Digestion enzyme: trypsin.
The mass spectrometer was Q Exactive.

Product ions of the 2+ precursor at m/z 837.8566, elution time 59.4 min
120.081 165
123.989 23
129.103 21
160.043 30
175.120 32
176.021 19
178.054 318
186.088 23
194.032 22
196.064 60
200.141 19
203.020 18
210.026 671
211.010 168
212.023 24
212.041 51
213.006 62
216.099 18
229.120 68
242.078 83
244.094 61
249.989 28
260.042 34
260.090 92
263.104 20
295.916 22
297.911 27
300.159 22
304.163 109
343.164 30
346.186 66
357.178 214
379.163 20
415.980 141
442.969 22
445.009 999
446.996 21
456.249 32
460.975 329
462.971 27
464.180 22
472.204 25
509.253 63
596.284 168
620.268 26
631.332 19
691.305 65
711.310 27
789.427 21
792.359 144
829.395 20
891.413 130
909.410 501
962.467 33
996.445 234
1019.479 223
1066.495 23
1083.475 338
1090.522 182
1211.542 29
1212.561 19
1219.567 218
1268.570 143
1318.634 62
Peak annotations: {"120.08": "Imm-F", "175.12": "y1", "242.08": "b3-H2O", "260.09": "b3", "346.19": "y4", "464.18": "b5", "509.25": "y5", "596.28": "y6", "711.31": "y7", "891.41": "y9-H2O", "909.41": "y9", "996.45": "y10", "1083.48": "y11", "1211.54": "y12", "1268.57": "y13"}
Sequences that fit: {"GSDFGQSSPTDSYGGGR": 0.99}
Mods: none
Calculated monoisotopic mass: 1673.6918 Da
Error: +4.1 ppm
Bond coverage: 11 of 16
Precursor neutral mass: 1673.699 Da